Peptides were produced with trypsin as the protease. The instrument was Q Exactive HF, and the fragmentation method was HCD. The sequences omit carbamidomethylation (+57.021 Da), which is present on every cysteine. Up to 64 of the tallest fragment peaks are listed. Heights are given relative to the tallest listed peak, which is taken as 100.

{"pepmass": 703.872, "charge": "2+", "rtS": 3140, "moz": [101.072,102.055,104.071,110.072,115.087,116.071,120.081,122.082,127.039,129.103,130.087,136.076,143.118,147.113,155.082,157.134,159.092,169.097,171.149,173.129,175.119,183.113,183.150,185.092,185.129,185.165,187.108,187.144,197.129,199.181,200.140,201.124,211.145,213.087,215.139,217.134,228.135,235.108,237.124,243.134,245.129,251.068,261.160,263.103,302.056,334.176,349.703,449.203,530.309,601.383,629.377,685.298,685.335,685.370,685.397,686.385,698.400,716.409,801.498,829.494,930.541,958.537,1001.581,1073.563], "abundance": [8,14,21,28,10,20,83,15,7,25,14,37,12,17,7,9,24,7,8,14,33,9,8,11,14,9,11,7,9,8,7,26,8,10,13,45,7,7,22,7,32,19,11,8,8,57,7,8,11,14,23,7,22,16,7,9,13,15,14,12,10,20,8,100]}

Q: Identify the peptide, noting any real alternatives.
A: RYPIVSIEDPFA, near certain

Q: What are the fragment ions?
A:
237.12	y2+
334.18	y3+
449.20	y4+
530.31	b4+
629.38	b5+
716.41	b6+
829.49	b7+
958.54	b8+
1073.56	b9+
698.40	b6-H2O+
349.70	b6-H2O++
601.38	a5+
801.50	a7+
930.54	a8+
102.06	imm(E)
120.08	imm(F)
136.08	imm(Y)

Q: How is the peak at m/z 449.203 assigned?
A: The peak at m/z 449.203 belongs to y4+, i.e. the last 4 residues (DPFA), charge 1+.

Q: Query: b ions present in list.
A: b4, b5, b6, b7, b8 and b9.

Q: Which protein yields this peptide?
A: Enolase 1 (ENO1, P00924, Saccharomyces cerevisiae), residues 289 to 300 (other genes whose proteins hold it: 1).